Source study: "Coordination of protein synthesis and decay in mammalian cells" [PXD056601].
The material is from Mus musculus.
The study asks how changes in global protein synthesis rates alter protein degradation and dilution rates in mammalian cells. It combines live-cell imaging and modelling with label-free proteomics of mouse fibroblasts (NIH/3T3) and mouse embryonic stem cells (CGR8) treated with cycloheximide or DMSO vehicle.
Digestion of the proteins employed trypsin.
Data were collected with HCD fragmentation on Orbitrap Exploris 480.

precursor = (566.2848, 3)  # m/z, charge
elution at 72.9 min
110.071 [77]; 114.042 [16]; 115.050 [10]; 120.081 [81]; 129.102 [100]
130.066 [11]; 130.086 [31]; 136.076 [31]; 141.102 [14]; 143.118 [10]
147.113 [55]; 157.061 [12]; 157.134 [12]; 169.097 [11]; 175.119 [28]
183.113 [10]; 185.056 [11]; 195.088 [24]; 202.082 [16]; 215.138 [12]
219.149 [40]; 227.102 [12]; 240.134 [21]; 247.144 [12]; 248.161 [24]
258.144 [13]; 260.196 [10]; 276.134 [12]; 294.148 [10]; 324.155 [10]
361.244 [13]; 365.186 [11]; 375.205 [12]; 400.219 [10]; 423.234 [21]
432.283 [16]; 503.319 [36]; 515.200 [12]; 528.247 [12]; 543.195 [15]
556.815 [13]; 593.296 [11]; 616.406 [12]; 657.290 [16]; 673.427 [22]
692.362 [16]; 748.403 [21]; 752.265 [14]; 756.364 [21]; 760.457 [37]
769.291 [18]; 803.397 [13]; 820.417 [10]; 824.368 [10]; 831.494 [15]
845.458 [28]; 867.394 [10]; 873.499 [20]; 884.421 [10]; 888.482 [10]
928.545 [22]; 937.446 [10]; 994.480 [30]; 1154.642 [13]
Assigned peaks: {"110.071": "H immonium", "129.102": "y1-H2O", "130.086": "y1-NH3", "147.113": "y1", "185.056": "b2-NH3", "202.082": "b2", "240.134": "SGL-H2O internal", "248.161": "y2", "258.144": "SGL internal", "324.155": "PEP internal", "361.244": "y3", "432.283": "y4", "503.319": "y5", "515.200": "a5", "543.195": "b5", "616.406": "y6", "673.427": "y7", "752.265": "b7-NH3", "760.457": "y8", "769.291": "b7", "831.494": "y9", "928.545": "y10", "1154.642": "y12"}
Best match: SNM[Oxidation]GHPEPASGLAALTK (confidence 0.99)
PTMs: oxidation on M3
Formula: C71H117N21O25S
Precursor error: +4.4 ppm
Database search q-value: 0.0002
From protein: Fatty acid synthase (Fasn, P19096)
Position in protein: 327-343
Species: Mus musculus
Residues the ladder does not order: S1-N2, M3-H5, P6-E7
Further peaks fit a co-eluting peptide: VFQVEYAM[Oxidation]K [z=2] - b2 247.144, y2 294.148, y3 365.186, b3 375.205, y4 528.247, y5 657.290, y6 756.364, y7 884.421